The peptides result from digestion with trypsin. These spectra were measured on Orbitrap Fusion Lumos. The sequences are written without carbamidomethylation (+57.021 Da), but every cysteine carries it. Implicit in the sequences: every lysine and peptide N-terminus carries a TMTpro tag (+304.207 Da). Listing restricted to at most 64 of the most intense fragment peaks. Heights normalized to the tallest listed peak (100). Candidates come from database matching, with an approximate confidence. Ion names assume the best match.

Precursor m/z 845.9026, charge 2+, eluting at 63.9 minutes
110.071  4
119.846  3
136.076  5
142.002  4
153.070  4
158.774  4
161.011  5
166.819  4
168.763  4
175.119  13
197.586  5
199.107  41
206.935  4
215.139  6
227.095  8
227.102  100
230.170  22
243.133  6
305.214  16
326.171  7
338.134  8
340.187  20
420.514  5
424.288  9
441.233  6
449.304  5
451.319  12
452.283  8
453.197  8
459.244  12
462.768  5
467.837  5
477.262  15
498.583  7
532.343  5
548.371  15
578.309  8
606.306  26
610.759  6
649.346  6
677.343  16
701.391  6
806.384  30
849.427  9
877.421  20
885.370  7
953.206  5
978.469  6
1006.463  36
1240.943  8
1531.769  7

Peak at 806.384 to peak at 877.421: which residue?
The gap equals 71.037 and corresponds to alanine (A), which has a residue mass of 71.037.

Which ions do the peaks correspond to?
[(459.244, "y4"), (477.262, "b2"), (606.306, "b3"), (677.343, "b4"), (806.384, "b5"), (877.421, "b6"), (1006.463, "b7"), (215.139, "y2-18"), (441.233, "y4-18"), (578.309, "a3"), (649.346, "a4"), (849.427, "a6"), (978.469, "a7"), (340.187, "internal-PEL"), (453.197, "internal-EPEP"), (305.214, "tag ion")]

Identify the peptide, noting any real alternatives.
GDEAEAEPEPELT
Chance of being right: 0.99

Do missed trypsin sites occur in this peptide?
Zero missed sites.

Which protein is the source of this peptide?
Endoplasmic reticulum protein SC65 (P3h4, Q8K2B0), residues 431 to 443.

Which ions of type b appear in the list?
b2, b3, b4, b5, b6 and b7.

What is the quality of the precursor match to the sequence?
The m/z should be 845.9026 in theory, so the error is 0.0 ppm.